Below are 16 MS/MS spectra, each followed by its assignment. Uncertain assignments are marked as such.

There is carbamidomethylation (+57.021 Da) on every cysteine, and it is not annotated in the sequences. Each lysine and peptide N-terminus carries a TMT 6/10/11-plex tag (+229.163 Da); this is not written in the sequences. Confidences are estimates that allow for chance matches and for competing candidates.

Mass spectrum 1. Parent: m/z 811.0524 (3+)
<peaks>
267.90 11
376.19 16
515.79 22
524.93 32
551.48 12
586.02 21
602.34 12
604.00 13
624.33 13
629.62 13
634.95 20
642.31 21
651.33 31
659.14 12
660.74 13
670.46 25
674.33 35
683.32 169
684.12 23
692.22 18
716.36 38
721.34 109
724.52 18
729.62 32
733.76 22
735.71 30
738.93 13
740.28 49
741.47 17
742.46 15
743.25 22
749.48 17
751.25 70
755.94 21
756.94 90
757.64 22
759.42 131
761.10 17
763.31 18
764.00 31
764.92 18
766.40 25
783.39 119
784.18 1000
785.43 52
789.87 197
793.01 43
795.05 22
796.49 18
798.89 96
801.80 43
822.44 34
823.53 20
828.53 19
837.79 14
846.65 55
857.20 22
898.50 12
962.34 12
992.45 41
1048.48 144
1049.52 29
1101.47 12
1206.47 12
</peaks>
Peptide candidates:
1. RM(ox)SM(ox)YSQGT(ph)PETPTFK [0.55]
2. RM(ox)S(ph)M(ox)YSQGTPETPTFK [0.25]
3. RM(ox)SM(ox)YS(ph)QGTPETPTFK [0.15]
Measured neutral mass: 2430.135 Da
Peak assignments, taking the likeliest candidate:
ion	m/z
y(12)-H3PO4++	784.18
b(9)-H2O++	683.32
y(7)	1048.48
y(4)	721.34
y(11)++	751.25
y(5)	822.44
y(7)++	524.93
y(7) M+1	1049.52
y(5) M+1	823.53

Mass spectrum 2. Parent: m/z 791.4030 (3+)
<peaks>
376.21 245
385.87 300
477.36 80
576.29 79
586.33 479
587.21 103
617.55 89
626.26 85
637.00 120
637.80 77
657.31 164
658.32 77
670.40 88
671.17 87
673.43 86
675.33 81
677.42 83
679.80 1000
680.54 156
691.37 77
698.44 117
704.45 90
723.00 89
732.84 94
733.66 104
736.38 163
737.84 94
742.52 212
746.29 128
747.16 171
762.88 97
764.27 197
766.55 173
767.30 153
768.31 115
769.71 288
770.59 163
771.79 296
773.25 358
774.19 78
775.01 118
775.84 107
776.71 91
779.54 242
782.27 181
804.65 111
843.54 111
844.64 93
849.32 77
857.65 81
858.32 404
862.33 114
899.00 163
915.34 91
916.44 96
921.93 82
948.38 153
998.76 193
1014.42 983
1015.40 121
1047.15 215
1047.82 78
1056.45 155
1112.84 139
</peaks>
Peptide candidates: unidentified
Measured neutral mass: 2371.187 Da

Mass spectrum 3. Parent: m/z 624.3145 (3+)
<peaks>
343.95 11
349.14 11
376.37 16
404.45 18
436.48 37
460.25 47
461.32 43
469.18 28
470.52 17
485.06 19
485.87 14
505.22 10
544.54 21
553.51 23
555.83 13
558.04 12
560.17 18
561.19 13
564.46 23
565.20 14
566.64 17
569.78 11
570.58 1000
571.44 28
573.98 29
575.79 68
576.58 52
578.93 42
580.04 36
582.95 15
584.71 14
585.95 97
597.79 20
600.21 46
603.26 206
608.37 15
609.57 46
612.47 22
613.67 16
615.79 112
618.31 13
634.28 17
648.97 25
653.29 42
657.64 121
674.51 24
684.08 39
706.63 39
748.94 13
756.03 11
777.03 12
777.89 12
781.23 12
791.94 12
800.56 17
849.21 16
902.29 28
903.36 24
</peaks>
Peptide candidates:
1. LGS(ph)VM(ox)RPTEDITAR [0.98]
Modifications: phosphorylation on S3 and oxidation on M5; Calculated mass: 1869.9223 Da; Backbone bonds with an ion: 4 of 13; Measured neutral mass: 1869.922 Da; Order taken from the database: L1-V4, M5-R6, P7-E9, I11-R14
Peak assignments:
ion	m/z
y(10)++	603.26
b(10)-H3PO4++	657.64
y(4)	460.25
b(6)-H3PO4++	436.48
b(3)-H3PO4	469.18
y(8)	902.29
b(9)++	648.97

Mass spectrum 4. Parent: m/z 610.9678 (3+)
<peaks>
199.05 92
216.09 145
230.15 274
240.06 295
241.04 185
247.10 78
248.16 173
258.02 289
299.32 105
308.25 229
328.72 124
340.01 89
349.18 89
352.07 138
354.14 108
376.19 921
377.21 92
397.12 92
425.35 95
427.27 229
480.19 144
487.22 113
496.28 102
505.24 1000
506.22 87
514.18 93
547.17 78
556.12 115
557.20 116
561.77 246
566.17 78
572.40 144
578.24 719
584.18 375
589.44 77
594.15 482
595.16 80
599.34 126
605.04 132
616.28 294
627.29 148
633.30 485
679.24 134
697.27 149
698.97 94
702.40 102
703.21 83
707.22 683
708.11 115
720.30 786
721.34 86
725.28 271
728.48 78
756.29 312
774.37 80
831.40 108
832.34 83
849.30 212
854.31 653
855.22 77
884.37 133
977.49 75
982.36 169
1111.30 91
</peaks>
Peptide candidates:
1. S(ph)QSIEQESQEK [0.98]
Modifications: phosphorylation on S1; Calculated mass: 1829.8814 Da; Backbone bonds with an ion: 8 of 10; Measured neutral mass: 1829.882 Da; Order taken from the database: Q2-I4
Peak assignments:
ion	m/z
y(2)	505.24
y(1)	376.19
y(4)	720.30
prec-H3PO4+++	578.24
b(4)-H2O	707.22
b(5)	854.31
y(3)	633.30
b(3)-H2O	594.15
a(3)	584.18
b(5)-H3PO4	756.29
y(3)-NH3	616.28
b(4)	725.28
b(2)-H3PO4	427.27
y(5)	849.30
b(6)	982.36
a(4)	697.27
b(4)-H3PO4	627.29
b(10)-H3PO4++	679.24
b(6)-H3PO4	884.37
prec-H2O+++	605.04
b(4)-H2O M+1	708.11
b(7)++	556.12
y(2)-H2O	487.22
y(5)-H2O	831.40
y(5)++	425.35
b(3)-H3PO4	514.18
y(1) M+1	377.21
b(1)	397.12
y(2) M+1	506.22
y(4) M+1	721.34
b(7)-H2O++	547.17
b(10)++	728.48
b(5) M+1	855.22
y(6)	977.49

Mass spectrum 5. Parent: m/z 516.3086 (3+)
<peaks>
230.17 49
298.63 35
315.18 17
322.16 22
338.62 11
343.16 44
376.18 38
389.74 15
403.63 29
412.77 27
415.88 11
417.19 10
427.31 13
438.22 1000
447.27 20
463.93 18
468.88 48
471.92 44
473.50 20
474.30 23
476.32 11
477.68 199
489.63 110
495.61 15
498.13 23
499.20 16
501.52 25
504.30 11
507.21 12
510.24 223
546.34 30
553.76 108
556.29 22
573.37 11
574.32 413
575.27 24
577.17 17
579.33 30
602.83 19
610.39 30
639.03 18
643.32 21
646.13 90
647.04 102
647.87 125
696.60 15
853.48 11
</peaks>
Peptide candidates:
1. IPRPLS(ph)PTK [0.99]
Modifications: phosphorylation on S6; Calculated mass: 1545.9050 Da; Backbone bonds with an ion: 5 of 8; Measured neutral mass: 1545.904 Da; Order taken from the database: P2-R3, P4-L5, P7-T8
Peak assignments:
ion	m/z
b(6)-H3PO4++	438.22
y(3)	574.32
prec-H2O+++	510.24
y(8)-H3PO4++	553.76
b(1)	343.16
y(1)	376.18
b(3)++	298.63
b(3)-NH3	579.33
b(5)++	403.63
y(3) M+1	575.27
y(3)-H2O	556.29
y(4)-H3PO4++	322.16
y(4)-H3PO4	643.32
y(6)-H3PO4	853.48

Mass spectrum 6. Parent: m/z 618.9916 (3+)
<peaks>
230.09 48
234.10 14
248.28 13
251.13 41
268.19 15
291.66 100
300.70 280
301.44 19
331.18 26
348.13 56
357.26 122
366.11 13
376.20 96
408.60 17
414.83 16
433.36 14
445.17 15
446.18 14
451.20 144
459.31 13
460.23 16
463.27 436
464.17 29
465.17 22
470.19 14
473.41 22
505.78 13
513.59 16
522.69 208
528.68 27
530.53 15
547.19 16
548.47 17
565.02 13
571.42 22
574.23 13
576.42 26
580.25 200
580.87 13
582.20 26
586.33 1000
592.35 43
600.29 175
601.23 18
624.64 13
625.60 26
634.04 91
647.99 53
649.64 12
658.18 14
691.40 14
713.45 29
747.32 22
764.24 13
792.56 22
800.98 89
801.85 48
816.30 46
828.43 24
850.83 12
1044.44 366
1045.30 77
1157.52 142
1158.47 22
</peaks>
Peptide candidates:
1. TESSLS(ph)LDIHSK [0.95]
Modifications: phosphorylation on S6; Calculated mass: 1853.9542 Da; Backbone bonds with an ion: 7 of 11; Measured neutral mass: 1853.953 Da; Order taken from the database: E2-L5, S6-L7
Peak assignments:
ion	m/z
prec-H3PO4+++	586.33
y(2)	463.27
b(8)-H3PO4	1044.44
y(3)++	300.70
b(8)-H3PO4++	522.69
y(3)	600.29
b(9)-H3PO4	1157.52
y(4)++	357.26
y(1)	376.20
b(8)-H3PO4 M+1	1045.30
b(10)-H3PO4++	647.99
b(6)-H3PO4	816.30
y(4)	713.45
y(2) M+1	464.17
b(1)	331.18
y(3)-H2O	582.20
y(5)	828.43
b(5)	747.32
b(9)-H3PO4 M+1	1158.47
y(3) M+1	601.23

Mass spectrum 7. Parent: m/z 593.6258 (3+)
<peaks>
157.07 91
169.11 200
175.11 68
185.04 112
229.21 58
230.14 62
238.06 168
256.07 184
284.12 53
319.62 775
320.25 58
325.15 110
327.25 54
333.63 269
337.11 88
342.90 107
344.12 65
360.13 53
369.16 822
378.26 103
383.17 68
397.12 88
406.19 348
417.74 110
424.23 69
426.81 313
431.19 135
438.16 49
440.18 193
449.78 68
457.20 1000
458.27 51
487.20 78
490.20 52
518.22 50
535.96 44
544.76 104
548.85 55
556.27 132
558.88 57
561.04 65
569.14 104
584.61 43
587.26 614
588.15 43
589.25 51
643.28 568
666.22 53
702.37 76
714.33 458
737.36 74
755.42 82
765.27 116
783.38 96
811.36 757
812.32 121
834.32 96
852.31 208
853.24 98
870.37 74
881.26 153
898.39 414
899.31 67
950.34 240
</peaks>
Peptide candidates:
1. NSSS(ph)PVSPASVPGQR [0.85]
2. NSS(ph)SPVSPASVPGQR [0.10]
Modifications: phosphorylation on S4; Calculated mass: 1777.8563 Da; Backbone bonds with an ion: 10 of 14; Measured neutral mass: 1777.856 Da; Order taken from the database: N1-S2, S4-V6, G13-Q14
Peak assignments, taking the likeliest candidate:
ion	m/z
y(4)	457.20
y(8)	811.36
b(4)-H3PO4	587.26
y(6)	643.28
y(7)	714.33
y(9)	898.39
y(8)++	406.19
b(7)-H2O	950.34
y(4)-NH3	440.18
b(6)	881.26
b(2)	431.19
y(5)	556.27
y(8) M+1	812.32
b(5)-NH3	765.27
b(9)++	569.14
b(6)-H3PO4	783.38
y(1)-H2O	157.07
y(8)-H2O++	397.12
b(7)-H3PO4	870.37
y(1)	175.11
y(9)++	449.78
y(9) M+1	899.31
y(4)++	229.21
y(3)	360.13
y(4) M+1	458.27
b(3)	518.22
b(4)-H3PO4 M+1	588.15

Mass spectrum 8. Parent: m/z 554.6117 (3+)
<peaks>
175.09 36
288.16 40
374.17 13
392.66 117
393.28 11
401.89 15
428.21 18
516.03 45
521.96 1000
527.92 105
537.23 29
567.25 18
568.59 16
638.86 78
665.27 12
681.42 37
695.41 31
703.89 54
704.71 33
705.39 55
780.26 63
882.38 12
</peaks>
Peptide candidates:
1. GSYQDSLRAS(ph)IR [0.75]
2. GSYQDS(ph)LRASIR [0.25]
Measured neutral mass: 1660.813 Da
Peak assignments, taking the likeliest candidate:
ion	m/z
prec-H3PO4+++	521.96
y(7)-H3PO4++	392.66
b(10)-H3PO4++	638.86
b(5)	780.26
y(2)	288.16
y(1)	175.09
b(11)-H3PO4++	695.41
b(3)	537.23
y(4)-H3PO4	428.21
b(2)	374.17
y(7)	882.38

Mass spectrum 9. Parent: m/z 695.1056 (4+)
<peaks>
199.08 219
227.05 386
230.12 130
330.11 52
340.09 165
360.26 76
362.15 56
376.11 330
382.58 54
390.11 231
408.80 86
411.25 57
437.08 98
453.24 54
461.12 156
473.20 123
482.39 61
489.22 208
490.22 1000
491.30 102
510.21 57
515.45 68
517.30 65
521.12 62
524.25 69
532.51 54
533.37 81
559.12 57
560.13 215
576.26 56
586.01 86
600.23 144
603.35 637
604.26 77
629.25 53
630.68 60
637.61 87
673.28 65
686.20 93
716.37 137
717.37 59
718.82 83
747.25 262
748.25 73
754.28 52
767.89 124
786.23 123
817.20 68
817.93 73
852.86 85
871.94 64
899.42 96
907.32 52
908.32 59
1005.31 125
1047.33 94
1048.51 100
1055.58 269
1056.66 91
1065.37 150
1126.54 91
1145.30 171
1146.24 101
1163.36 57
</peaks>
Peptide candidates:
1. TWT(ph)FCGTPEYVAPEIILNK [0.65]
2. T(ph)WTFCGTPEYVAPEIILNK [0.20]
3. TWTFCGT(ph)PEYVAPEIILNK [0.15]
Measured neutral mass: 2776.393 Da
Peak assignments, taking the likeliest candidate:
ion	m/z
y(2)	490.22
y(3)	603.35
y(1)	376.11
y(7)	1055.58
b(4)-H3PO4	747.25
a(2)	489.22
b(7)-H2O	1145.30
b(7)-H3PO4	1065.37
b(3)-H3PO4	600.23
y(4)	716.37
b(5)	1005.31
b(10)-H2O++	767.89
y(2)-NH3	473.20
y(2) M+1	491.30
b(7)-H2O M+1	1146.24
y(7) M+1	1056.66
y(8)	1126.54
b(12)-H2O++	852.86
b(4)-H3PO4 M+1	748.25
b(2)	517.30
y(4) M+1	717.37
b(7)	1163.36
b(5)-H3PO4	907.32

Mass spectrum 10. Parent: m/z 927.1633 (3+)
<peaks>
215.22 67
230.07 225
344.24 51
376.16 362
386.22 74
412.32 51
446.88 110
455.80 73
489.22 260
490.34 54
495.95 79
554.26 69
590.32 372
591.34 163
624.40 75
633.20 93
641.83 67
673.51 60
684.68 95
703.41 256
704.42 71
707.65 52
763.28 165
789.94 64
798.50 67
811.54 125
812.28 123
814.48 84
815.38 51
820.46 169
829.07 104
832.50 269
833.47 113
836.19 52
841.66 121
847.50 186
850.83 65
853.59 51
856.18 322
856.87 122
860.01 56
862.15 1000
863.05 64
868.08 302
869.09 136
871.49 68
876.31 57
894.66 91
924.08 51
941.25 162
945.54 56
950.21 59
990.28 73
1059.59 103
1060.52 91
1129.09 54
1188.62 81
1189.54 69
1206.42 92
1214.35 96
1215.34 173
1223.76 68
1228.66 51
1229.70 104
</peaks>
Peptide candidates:
1. RVS(ph)RLSTS(ph)TTIENIEITIK [0.25]
2. RVS(ph)RLSTSTT(ph)IENIEITIK [0.15]
3. RVS(ph)RLSTST(ph)TIENIEITIK [0.15]
4. RVS(ph)RLST(ph)STTIENIEITIK [0.10]
Measured neutral mass: 2778.468 Da
Peak assignments, taking the likeliest candidate:
ion	m/z
y(3)	590.32
y(1)	376.16
y(5)	832.50
y(2)	489.22
y(4)	703.41
y(3) M+1	591.34
y(5) M+1	833.47
y(7)	1059.59
prec-H3PO4+++	894.66
y(5)-H2O	814.48
y(8)	1188.62
b(1)	386.22
b(6)-H3PO4++	455.80
y(4) M+1	704.42
b(3)-H3PO4	554.26
y(8) M+1	1189.54
y(6)	945.54
y(2) M+1	490.34
b(5)-H3PO4++	412.32
y(5)-H2O M+1	815.38

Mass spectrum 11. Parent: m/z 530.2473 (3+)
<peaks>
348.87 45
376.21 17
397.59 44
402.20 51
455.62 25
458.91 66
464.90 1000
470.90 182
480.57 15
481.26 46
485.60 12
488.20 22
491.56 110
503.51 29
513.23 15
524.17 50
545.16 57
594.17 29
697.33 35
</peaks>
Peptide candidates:
1. GDS(ph)RS(ph)PSHK [0.90]
Modifications: phosphorylation on S3 and phosphorylation on S5; Calculated mass: 1587.7213 Da; Backbone bonds with an ion: 4 of 8; Measured neutral mass: 1587.720 Da; Order taken from the database: G1-D2, S3-S5, P6-S7
Peak assignments:
ion	m/z
y(7)-H3PO4++	545.16
b(2)	402.20
b(5)-H3PO4++	397.59
y(4)	697.33
y(7)++	594.17
y(1)	376.21
y(2)	513.23

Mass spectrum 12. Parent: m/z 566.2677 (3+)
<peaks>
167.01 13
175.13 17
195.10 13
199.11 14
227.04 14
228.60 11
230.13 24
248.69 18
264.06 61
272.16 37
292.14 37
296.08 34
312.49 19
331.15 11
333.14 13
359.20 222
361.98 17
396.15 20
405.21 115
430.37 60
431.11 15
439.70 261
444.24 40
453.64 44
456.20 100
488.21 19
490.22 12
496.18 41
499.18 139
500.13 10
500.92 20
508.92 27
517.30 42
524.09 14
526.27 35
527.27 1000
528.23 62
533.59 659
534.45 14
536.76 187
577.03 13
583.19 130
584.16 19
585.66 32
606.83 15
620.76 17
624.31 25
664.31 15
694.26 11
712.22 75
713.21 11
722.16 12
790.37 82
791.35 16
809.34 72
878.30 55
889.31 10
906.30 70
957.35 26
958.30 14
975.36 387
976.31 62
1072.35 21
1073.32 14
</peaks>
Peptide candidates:
1. EPAPPS(ph)PESHSPR [0.99]
Modifications: phosphorylation on S6; Calculated mass: 1695.7821 Da; Backbone bonds with an ion: 8 of 12; Measured neutral mass: 1695.781 Da; Order taken from the database: E1-P2, P5-S6, H10-S11, P12-R13
Peak assignments:
ion	m/z
b(3)	527.27
prec-H3PO4+++	533.59
y(9)-H3PO4	975.36
y(8)-H3PO4++	439.70
y(3) or b(1)	359.20
y(10)-H3PO4++	536.76
a(3)	499.18
y(5)	583.19
y(7)++	405.21
b(2)	456.20
b(6)-H3PO4	790.37
y(6)	712.22
y(7)	809.34
y(8)-H3PO4	878.30
y(4)	496.18
b(7)-H3PO4++	444.24
y(2)	272.16
y(5)++	292.14
y(10)++	585.66
b(8)-H3PO4++	508.92
b(4)	624.31
y(5) M+1	584.16
b(6)-H3PO4 M+1	791.35
y(6) M+1	713.21

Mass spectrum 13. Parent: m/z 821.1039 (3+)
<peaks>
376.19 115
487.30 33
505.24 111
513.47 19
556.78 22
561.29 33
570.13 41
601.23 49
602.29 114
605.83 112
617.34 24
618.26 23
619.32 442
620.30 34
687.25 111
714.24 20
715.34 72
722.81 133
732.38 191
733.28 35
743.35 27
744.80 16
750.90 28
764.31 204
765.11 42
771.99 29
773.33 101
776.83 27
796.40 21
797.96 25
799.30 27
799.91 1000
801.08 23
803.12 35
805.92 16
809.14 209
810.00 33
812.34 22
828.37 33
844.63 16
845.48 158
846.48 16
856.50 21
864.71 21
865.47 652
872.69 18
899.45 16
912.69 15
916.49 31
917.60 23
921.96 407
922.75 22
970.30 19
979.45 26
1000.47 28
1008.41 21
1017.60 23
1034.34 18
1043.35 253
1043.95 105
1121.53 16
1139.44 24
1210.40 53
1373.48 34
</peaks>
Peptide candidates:
1. TIS(ph)AQDTLAYATALLNEK [0.70]
2. T(ph)ISAQDTLAYATALLNEK [0.25]
Measured neutral mass: 2460.290 Da
Peak assignments, taking the likeliest candidate:
ion	m/z
b(13)-H2O++	799.91
b(14)++	865.47
y(3)	619.32
b(15)++	921.96
b(17)++	1043.35
b(13)++	809.14
b(12)-H2O++	764.31
y(4)	732.38
y(5)	845.48
b(11)++	722.81
y(1)	376.19
y(3)-NH3	602.29
b(9)++	605.83
b(10)++	687.25
y(2)	505.24
b(12)++	773.33
y(4)-NH3	715.34
b(9)	1210.40
y(3)-H2O	601.23
y(4) M+1	733.28
y(3) M+1	620.30
b(10)	1373.48
y(2)-H2O	487.30
y(6)	916.49
y(9)-H2O++	617.34
b(8)	1139.44
y(7)	1017.60
y(6) M+1	917.60
b(9)-H3PO4++	556.78
b(7)-H2O	1008.41
b(14)-H2O++	856.50
y(5) M+1	846.48

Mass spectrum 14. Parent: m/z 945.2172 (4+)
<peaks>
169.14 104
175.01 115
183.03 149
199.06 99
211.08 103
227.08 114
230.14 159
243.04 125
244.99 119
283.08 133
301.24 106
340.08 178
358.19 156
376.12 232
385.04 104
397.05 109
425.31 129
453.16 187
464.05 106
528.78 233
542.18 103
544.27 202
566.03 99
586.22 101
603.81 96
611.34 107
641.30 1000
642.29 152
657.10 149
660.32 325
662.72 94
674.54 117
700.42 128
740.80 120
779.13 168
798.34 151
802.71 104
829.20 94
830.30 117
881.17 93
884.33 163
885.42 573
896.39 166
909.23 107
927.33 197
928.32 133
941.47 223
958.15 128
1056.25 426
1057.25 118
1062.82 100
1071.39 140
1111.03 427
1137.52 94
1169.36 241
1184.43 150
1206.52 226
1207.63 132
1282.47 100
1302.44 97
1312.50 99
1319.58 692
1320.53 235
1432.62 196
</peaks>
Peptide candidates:
1. AS(ph)TDNEELLQFPLELCSDSLPSHPFPPAK [0.60]
2. AST(ph)DNEELLQFPLELCSDSLPSHPFPPAK [0.40]
Measured neutral mass: 3776.840 Da
Peak assignments, taking the likeliest candidate:
ion	m/z
y(4)	641.30
y(10)	1319.58
y(6)	885.42
y(18)++	1111.03
b(7)	1056.25
y(10)++	660.32
b(8)	1169.36
y(10) M+1	1320.53
y(1)	376.12
y(9)	1206.52
y(15)++	941.47
y(3)	544.27
b(6)	927.33
y(1)-H2O	358.19
y(4) M+1	642.29
b(5)	798.34
y(19)++ or b(9)-H3PO4	1184.43
b(8)-H3PO4	1071.39
b(6) M+1	928.32
y(9) M+1	1207.63
b(7) M+1	1057.25
b(6)-H2O	909.23
b(1)	301.24
b(4)-H3PO4	586.22
b(9)	1282.47
b(10)-H3PO4	1312.50
y(9)++	603.81
b(6)-H3PO4	829.20
b(18)-H3PO4++	1137.52

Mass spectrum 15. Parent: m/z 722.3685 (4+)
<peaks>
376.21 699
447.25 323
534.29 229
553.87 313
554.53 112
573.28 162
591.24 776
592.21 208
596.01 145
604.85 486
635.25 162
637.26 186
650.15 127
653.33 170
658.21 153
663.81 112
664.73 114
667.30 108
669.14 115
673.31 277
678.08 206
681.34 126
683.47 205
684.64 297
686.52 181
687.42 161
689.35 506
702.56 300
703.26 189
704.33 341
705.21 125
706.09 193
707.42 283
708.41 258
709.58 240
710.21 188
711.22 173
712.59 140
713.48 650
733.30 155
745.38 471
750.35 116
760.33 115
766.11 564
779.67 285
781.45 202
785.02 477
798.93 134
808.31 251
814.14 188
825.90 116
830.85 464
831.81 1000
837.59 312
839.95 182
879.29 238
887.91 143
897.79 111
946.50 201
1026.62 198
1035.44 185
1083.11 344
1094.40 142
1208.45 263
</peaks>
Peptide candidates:
1. DYEIESQNPLAS(ph)PTNTLLGSAK [0.70]
2. DYEIESQNPLASPTNT(ph)LLGSAK [0.20]
3. DYEIESQNPLASPT(ph)NTLLGSAK [0.10]
Measured neutral mass: 2885.445 Da
Peak assignments, taking the likeliest candidate:
ion	m/z
y(4)	591.24
y(1)	376.21
b(8)++	604.85
b(11)++	745.38
b(17)-H2O++	1083.11
y(5)	704.33
y(2)	447.25
b(8)	1208.45
b(5)	879.29
y(3)	534.29
y(4) M+1	592.21
b(3)	637.26
b(16)++	1035.44
y(14)++	839.95
y(4)-H2O	573.28
b(7)	1094.40
y(5) M+1	705.21
b(4)	750.35

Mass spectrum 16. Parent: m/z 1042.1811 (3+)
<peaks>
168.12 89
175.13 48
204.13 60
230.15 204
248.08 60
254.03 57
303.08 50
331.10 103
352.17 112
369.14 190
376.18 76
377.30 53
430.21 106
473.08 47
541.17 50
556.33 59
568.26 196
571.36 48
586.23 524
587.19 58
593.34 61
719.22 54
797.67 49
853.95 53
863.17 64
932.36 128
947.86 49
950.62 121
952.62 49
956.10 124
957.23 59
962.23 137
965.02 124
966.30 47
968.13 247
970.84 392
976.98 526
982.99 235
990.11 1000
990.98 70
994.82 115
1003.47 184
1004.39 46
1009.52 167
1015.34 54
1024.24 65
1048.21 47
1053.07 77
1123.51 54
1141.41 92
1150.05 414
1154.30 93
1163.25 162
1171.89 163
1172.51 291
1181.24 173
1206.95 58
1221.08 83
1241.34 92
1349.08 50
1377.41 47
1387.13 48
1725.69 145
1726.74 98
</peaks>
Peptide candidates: unknown
Measured neutral mass: 3123.521 Da

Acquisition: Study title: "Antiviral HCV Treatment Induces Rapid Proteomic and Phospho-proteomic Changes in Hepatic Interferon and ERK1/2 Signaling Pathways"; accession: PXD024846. Sample species: Homo sapiens. Analysis was carried out on Orbitrap Fusion. Fragment tolerance: 0.5 m/z.